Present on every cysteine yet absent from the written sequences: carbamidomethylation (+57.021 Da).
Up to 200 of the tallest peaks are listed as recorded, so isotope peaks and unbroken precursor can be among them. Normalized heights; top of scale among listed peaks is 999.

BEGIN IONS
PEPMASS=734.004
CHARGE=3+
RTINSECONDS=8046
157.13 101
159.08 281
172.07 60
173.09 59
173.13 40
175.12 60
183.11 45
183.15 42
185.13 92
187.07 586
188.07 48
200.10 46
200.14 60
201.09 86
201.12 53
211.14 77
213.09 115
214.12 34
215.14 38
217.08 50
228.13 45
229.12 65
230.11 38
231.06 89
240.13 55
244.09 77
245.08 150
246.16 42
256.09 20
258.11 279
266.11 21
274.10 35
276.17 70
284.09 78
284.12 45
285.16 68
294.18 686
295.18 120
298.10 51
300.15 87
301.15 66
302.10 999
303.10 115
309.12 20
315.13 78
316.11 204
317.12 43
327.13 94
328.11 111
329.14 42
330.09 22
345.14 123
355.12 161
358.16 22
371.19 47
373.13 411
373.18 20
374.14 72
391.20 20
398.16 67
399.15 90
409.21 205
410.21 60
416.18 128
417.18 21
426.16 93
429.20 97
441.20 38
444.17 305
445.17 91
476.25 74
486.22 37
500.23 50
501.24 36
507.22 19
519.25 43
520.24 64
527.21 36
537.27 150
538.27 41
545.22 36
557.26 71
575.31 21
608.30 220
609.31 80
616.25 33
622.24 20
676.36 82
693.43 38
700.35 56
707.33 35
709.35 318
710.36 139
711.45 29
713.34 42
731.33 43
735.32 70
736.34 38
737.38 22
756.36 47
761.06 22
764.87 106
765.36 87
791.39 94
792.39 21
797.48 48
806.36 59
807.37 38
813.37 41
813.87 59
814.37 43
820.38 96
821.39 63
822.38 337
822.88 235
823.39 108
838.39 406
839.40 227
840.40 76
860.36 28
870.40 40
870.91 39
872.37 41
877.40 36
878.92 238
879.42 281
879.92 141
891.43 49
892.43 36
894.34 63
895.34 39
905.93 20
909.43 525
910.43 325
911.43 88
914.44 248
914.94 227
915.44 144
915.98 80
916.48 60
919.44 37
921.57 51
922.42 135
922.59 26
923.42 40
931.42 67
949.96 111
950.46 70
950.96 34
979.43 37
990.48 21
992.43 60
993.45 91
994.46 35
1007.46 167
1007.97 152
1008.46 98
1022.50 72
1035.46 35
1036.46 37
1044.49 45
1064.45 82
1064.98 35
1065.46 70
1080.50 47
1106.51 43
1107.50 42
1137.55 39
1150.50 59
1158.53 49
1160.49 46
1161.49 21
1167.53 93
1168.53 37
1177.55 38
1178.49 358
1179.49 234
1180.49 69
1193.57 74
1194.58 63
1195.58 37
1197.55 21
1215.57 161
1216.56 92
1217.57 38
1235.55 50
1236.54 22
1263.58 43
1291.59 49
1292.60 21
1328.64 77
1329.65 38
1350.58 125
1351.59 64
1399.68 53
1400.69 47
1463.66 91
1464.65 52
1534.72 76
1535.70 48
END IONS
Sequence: no confident match
Neutral mass: 2198.990 Da

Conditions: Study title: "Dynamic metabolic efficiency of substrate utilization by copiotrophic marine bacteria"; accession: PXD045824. Species in the dataset: Alteromonas macleodii and Ruegeria pomeroyi DSS-3. Experimental condition: strain: DSS-3; material: cells; medium: acetate. Digest: trypsin. Which instrument? Orbitrap Fusion.